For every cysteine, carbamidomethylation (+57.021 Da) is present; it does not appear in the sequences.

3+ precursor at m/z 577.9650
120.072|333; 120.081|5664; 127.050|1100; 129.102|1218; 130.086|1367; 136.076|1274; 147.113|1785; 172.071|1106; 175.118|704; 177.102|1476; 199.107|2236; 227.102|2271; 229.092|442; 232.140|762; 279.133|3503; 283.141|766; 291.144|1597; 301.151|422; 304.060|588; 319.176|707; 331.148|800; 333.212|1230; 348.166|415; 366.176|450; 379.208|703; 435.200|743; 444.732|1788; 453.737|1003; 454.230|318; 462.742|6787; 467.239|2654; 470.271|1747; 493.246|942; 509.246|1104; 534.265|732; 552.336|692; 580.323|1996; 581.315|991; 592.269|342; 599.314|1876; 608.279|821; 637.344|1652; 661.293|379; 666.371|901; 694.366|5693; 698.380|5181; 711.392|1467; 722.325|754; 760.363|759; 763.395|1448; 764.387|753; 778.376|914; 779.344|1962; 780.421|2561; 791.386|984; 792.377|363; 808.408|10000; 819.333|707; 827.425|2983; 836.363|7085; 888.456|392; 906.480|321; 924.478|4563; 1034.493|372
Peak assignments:
147.113 y1 +K
333.212 y3 +SV
470.271 y4 +H
599.314 y5 +E
698.380 y6 +V
827.425 y7 +E
924.478 y8 +P
462.742 y8²⁺
467.239 b3 +RFY
580.323 b4 +L
637.344 b5 +G
319.176 b5²⁺
694.366 b6 +G
808.408 b7 +N
129.102 y1-H2O
130.086 y1-NH3
453.737 y8-H2O²⁺
454.230 y8-NH3²⁺
791.386 b7-NH3
509.246 b9-NH3²⁺
666.371 a6
172.071 internal-GN
199.107 internal-PE-CO
227.102 internal-PE
229.092 internal-GGN
348.166 internal-VEH-H2O
366.176 internal-VEH
592.269 internal-PEVEH
120.081 imm. F
136.076 imm. Y
Sequence: RFYLGGNPEVEHSVK (0.99)
PTMs: none
Elemental formula: C78H118N22O23
Cleavages seen: 11 of 14
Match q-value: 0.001

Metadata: Digestion: trypsin. The measurements used Q Exactive HF as the mass spectrometer and HCD for fragmentation.